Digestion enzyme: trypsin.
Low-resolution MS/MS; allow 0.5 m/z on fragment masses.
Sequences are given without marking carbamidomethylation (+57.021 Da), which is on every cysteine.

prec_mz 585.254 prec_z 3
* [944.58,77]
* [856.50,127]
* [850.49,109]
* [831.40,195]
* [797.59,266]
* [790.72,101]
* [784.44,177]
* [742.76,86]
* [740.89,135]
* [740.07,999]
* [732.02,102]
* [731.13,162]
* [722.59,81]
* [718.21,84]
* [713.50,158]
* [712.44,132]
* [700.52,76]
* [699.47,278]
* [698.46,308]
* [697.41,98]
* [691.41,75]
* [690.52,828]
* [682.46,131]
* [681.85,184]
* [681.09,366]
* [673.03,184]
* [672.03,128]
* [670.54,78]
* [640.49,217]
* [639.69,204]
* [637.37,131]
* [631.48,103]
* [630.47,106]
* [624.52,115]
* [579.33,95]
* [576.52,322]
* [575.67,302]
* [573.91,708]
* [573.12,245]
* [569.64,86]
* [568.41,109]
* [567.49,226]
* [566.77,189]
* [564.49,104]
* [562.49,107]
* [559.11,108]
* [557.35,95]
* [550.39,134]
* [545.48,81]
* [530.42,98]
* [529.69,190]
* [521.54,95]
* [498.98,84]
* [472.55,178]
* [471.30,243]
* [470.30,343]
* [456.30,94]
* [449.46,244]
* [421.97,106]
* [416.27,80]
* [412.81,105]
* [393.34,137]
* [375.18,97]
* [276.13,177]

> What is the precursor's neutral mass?
Computed: 1752.740 Da. Method: (m/z − 1.00728) × 3.

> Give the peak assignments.
393.34 y3 +VFK | 637.37 y5 +ED | 784.44 y6 +F | 639.69 y10++ | 690.52 y11++ +T | 740.07 y12++ +V | 797.59 y13++ +D | 375.18 b3 +CDV | 421.97 b7++ | 681.09 b11++ | 573.91 y9-H2O++ | 276.13 b2 or y2-H2O | 731.13 b12++ or y12-H2O++

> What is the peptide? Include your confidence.
CDVTNHDQFEDVFK (99%)

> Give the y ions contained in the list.
y3, y5, y6, y10, y11, y12 and y13.